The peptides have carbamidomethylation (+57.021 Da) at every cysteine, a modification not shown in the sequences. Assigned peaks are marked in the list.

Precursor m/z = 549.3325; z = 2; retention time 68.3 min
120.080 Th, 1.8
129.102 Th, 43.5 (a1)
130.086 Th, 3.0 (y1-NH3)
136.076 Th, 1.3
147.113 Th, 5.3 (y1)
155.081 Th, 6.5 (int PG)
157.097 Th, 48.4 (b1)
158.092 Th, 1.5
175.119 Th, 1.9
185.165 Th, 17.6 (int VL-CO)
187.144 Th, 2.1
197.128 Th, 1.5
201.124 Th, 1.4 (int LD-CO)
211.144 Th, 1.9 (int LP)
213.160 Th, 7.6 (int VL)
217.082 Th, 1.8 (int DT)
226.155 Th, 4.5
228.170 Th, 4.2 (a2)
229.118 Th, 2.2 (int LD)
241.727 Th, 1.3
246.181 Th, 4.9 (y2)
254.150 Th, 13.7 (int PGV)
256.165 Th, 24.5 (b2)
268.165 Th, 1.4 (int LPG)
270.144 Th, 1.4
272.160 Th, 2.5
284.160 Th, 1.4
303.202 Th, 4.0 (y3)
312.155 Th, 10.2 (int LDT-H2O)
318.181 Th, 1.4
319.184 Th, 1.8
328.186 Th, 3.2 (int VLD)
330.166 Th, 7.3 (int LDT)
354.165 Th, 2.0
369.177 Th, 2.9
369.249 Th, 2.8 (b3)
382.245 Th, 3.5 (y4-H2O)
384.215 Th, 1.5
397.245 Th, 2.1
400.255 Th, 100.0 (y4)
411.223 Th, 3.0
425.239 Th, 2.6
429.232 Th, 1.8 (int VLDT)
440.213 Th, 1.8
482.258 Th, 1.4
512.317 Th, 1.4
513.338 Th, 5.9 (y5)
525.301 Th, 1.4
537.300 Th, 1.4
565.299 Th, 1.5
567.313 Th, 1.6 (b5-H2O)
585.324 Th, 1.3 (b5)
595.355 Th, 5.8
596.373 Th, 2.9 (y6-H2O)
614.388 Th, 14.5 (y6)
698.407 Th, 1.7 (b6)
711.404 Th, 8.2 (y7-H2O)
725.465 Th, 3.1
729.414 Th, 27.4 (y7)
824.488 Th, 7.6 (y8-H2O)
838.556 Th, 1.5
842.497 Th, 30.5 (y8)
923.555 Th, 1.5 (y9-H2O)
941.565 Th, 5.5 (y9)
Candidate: (carb)-LVLDTLPGVK
Confidence in the match: 0.99
Mods: carbamylation on the N-terminus; Precursor error: +1.1 ppm; Explained intensity: 88%; Backbone bonds with an ion: 9 of 9; Taxon: Homo sapiens; Measured neutral mass: 1096.650 Da; Order not shown by the fragments: none

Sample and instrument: The sample derives from Homo sapiens. Recorded for this sample: clinical group: histologically normal; time: adult; material: CD4+ T cells; extract: basic reversed-phase peptide fractionation; method: basic reversed-phase fractionation, LTQ Orbitrap Elite; fraction: 14. For digestion, trypsin was used. Which fragmentation method? HCD.